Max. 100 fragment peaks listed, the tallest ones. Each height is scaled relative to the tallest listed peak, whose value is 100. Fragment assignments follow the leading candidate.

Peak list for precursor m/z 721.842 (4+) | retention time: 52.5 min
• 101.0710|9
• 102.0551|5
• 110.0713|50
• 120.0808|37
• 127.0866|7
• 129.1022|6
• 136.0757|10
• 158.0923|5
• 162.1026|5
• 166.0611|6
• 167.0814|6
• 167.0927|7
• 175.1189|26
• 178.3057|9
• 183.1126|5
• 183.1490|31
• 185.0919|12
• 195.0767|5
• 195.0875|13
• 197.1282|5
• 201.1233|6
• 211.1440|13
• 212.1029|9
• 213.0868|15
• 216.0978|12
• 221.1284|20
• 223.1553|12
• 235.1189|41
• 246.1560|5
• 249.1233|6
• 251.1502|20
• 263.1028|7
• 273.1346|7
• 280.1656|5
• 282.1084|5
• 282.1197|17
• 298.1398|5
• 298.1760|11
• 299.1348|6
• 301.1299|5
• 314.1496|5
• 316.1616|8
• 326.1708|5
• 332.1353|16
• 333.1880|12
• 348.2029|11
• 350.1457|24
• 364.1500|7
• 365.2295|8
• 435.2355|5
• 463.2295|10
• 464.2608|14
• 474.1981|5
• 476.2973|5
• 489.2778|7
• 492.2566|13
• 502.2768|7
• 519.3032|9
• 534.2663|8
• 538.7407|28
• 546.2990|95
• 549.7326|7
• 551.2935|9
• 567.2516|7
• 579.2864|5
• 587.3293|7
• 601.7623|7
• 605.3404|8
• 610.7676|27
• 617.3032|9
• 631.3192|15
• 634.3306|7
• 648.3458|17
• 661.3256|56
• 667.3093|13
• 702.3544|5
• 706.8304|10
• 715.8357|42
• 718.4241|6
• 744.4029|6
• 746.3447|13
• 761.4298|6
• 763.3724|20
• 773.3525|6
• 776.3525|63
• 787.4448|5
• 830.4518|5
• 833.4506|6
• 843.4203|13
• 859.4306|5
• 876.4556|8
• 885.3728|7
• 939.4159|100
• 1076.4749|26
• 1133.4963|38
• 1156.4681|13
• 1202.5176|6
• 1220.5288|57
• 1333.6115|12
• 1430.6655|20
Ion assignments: no ion series assigned
Possible sequences: no peptide assigned

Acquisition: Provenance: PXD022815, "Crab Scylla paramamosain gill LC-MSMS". Material from Scylla paramamosain was analysed. Digestion was done with trypsin. For these measurements the instrument was Orbitrap Fusion Lumos and fragmentation was done by HCD.